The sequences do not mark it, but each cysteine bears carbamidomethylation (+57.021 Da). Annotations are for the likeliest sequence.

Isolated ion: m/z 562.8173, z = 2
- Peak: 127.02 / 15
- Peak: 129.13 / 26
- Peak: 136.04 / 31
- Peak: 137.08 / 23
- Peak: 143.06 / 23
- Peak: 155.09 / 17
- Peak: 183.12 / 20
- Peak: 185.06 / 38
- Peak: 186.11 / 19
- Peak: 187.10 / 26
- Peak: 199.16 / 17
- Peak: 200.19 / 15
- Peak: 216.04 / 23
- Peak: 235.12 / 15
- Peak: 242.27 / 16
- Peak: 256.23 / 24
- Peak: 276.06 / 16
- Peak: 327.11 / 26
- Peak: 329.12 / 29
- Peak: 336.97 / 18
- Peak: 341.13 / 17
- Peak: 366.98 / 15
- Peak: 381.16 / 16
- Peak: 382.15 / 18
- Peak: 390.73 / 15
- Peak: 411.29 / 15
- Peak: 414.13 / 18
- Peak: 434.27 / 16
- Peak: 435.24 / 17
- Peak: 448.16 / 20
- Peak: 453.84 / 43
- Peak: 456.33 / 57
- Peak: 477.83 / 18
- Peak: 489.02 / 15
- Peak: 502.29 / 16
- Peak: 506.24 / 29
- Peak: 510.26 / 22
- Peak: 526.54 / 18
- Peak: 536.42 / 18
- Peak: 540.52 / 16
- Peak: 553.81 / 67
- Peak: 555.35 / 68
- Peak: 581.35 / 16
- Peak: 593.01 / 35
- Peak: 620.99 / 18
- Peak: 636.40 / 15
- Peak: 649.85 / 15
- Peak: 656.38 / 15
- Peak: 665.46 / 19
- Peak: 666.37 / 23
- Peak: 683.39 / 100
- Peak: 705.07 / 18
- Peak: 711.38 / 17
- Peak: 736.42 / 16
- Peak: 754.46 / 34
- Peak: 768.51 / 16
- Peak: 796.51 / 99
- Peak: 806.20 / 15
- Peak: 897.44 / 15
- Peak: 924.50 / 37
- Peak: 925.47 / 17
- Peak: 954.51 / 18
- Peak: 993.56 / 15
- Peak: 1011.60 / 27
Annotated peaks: 185.06: y1; 256.23: y2; 327.11: y3; 456.33: y4; 555.35: y5; 683.39: y6; 796.51: y7; 924.50: y8; 1011.60: y9; 329.12: b3; 666.37: y6-NH3; 993.56: y9-H2O; 183.12: b2-H2O; 553.81: parent-H2O++; 925.47: y8 isotope
Peptide matches:
1. LSQLQVEAAR(+10.01), probability 99%
Elemental formula: C41[13C]6H83N11[15N]4O16 | Theoretical neutral mass: 1123.6225 Da | Mass error: -2.2 ppm | Backbone bonds with an ion: 9 of 9 | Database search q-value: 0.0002 | Protein match: RNA-binding protein 27 (RBM27, Q9P2N5) | Protein's organism: Homo sapiens | Observed mass: 1123.620 Da | Stretches of unproven order: none

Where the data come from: The analysed material came from Homo sapiens. The protease here was trypsin. Spectra were acquired by HCD fragmentation; the instrument was Orbitrap Ascend. Fragment tolerance: 0.5 m/z.